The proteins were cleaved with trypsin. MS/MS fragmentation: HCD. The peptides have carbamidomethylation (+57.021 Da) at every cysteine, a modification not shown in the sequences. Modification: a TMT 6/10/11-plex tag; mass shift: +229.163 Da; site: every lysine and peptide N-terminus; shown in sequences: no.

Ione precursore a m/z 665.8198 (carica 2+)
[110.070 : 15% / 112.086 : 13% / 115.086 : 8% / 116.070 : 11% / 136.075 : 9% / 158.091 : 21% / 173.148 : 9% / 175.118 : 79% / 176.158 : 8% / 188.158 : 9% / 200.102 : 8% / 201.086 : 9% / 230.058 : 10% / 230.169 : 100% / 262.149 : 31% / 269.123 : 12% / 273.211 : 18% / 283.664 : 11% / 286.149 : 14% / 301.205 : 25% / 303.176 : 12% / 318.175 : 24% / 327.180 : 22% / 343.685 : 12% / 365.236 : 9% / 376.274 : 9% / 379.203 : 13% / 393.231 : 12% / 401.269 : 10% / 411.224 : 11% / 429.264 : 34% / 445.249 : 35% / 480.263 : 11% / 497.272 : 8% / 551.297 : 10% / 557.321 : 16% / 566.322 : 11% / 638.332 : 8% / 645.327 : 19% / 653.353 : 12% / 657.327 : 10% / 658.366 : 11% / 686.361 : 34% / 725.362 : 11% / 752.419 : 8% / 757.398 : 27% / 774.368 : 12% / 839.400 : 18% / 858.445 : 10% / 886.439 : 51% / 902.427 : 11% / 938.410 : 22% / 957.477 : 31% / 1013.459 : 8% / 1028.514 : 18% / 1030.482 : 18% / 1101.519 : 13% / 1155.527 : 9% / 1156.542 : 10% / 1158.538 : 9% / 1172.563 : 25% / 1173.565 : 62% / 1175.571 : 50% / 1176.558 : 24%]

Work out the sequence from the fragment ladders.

The precursor is at m/z 665.8198, its charge is 2+, and its neutral mass is 1329.625 Da.

y series, C-terminal end first, starting from the mass of water plus a proton (19.018):
y1 175.118: +156.100 = R
y2 262.149: +87.031 = S
y(n) 938.410: +676.261 = a gap that this step does not resolve
From: last y ion; to: whole peptide (MH+); difference: 392.22 = Y with the terminal +229.16

Start at 1.007 (a proton) and follow the b series from the N-terminus:
b1 393.231: +392.224 = Y with the terminal +229.16
b2 480.263: +87.032 = S
b3 551.297: +71.034 = A
b4 638.332: +87.035 = S
b5 725.362: +87.030 = S
b6 839.400: +114.038 = N

Across the two ladders, b 839.400 to the complement of y 262.149: 230.09 = a mass that would fit E + T, or M + V

That gives YSASSN[230.09]SR; these steps do not settle the rest.

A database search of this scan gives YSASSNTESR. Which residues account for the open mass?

230.09 = TE (calculated 230.090)
Its calculated mass is 1329.636 Da, and the precursor gives 1329.625.

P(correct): 99%
Identified fragments: 112.086: imm(R-NH3), 136.075: imm(Y), 158.091: y1-NH3, 175.118: y1, 230.169: intact tag, 262.149: y2, 365.236: a1, 393.231: b1, 480.263: b2, 551.297: b3, 638.332: b4, 725.362: b5, 839.400: b6, 938.410: y9
Probable second peptide in the scan: AQQEAEAAQR/2 at m/z 665.84, with 303.176: y2, 429.264: b2, 445.249: y4, 557.321: b3, 645.327: y6, 686.361: b4, 757.398: b5, 774.368: y7, 886.439: b6, 902.427: y8, 957.477: b7, 1028.514: b8, 1030.482: y9